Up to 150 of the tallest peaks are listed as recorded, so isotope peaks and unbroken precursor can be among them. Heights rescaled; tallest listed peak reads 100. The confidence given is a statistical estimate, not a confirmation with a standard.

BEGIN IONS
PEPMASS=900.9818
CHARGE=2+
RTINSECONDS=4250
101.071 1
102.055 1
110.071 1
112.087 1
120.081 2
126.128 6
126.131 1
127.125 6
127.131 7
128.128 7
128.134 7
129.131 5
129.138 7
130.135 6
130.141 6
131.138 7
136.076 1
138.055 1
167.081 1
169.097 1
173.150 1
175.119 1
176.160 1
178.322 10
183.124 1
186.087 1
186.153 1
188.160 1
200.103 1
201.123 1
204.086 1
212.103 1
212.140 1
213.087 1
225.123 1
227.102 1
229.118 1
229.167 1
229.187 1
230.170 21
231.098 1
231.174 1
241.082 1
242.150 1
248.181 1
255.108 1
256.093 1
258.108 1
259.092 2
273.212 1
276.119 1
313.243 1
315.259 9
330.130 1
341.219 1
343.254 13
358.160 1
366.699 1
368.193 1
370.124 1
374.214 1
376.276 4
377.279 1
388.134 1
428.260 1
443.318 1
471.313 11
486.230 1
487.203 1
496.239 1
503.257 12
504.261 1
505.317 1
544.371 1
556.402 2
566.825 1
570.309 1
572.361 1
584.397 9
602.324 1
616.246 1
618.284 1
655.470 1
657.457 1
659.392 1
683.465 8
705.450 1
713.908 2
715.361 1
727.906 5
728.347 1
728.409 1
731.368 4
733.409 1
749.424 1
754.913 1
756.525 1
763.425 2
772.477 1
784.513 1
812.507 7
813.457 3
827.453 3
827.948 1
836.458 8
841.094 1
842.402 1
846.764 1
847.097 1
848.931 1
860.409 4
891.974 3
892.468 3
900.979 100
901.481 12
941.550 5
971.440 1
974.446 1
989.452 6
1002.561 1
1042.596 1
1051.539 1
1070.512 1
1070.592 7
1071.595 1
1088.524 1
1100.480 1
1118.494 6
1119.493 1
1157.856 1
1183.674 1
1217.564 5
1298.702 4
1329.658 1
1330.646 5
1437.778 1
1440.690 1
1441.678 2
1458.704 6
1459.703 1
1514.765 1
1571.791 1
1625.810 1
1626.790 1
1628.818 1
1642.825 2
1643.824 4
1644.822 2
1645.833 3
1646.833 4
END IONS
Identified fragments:
m/z 276.119: y2
m/z 503.257: y4
m/z 618.284: y5
m/z 731.368: y6
m/z 860.409: y7
m/z 989.452: y8
m/z 1118.494: y9
m/z 1217.564: y10
m/z 1330.646: y11
m/z 1458.704: y12
m/z 343.254: b1
m/z 471.313: b2
m/z 584.397: b3
m/z 683.465: b4
m/z 812.507: b5
m/z 941.550: b6
m/z 1070.592: b7
m/z 1183.674: b8
m/z 1298.702: b9
m/z 727.906: b10++
m/z 763.425: b11++
m/z 827.453: b12++
m/z 258.108: y2-H2O
m/z 259.092: y2-NH3
m/z 330.130: y3-NH3
m/z 486.230: y4-NH3
m/z 842.402: y7-H2O
m/z 971.440: y8-H2O
m/z 1100.480: y9-H2O
m/z 1440.690: y12-H2O
m/z 1441.678: y12-NH3
m/z 1437.778: b10-NH3
m/z 754.913: b11-NH3++
m/z 315.259: a1
m/z 443.318: a2
m/z 556.402: a3
m/z 655.470: a4
m/z 784.513: a5
m/z 1042.596: a7
m/z 891.974: precursor-H2O++
m/z 900.979: precursor++
m/z 200.103: AQ internal
m/z 201.123: VE-CO internal
m/z 229.118: VE internal
m/z 242.150: QL internal
m/z 341.219: QLV internal
m/z 358.160: VEE internal
m/z 370.124: EEE-H2O internal
m/z 388.134: EEE internal
m/z 487.203: VEEE internal
m/z 101.071: immonium Q
m/z 102.055: immonium E
m/z 112.087: immonium R-NH3
m/z 230.170: intact tag
m/z 126.128: tag reporter
m/z 126.131: tag reporter
m/z 127.125: tag reporter
m/z 127.131: tag reporter
m/z 128.128: tag reporter
m/z 128.134: tag reporter
m/z 129.131: tag reporter
m/z 129.138: tag reporter
m/z 130.135: tag reporter
m/z 130.141: tag reporter
m/z 131.138: tag reporter
m/z 231.174: intact tag 13C
m/z 504.261: y4 13C
m/z 728.409: b10++ 13C
m/z 827.948: b12++ 13C
m/z 901.481: precursor++ 13C
m/z 1071.595: b7 13C
m/z 1119.493: y9 13C
m/z 1459.703: y12 13C
Leading candidate: [TMT6plex]-IQLVEEELDRAQE
Match confidence: 99%
Next best: -
Calculated mass: 1799.9468 Da
Precursor mass error: +1.2 ppm
Share of listed intensity explained: 79%
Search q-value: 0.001
Neutral mass: 1799.949 Da
Stretches of unproven order: none

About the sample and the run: Species: Mus musculus. The study asks how the natural compound Corylin delays aging in mice, using proteome, phosphoproteome and lysine acetylome profiling of quadriceps, kidney and liver from male and female mice. Young, aged, and aged Corylin-treated mice are compared, with samples multiplexed by TMT 10-plex labeling alongside a pooled reference channel. These runs are the phosphoproteome part. Sample details: strain: C57BL/6J; material: quadriceps muscle; extract: TiO2 phosphopeptide enrichment (acetyl-lysine flow-through); sex: male; mixed groups: young, aged, aged + Corylin, pooled reference. The digest was prepared with trypsin. The data come from Orbitrap Fusion Lumos.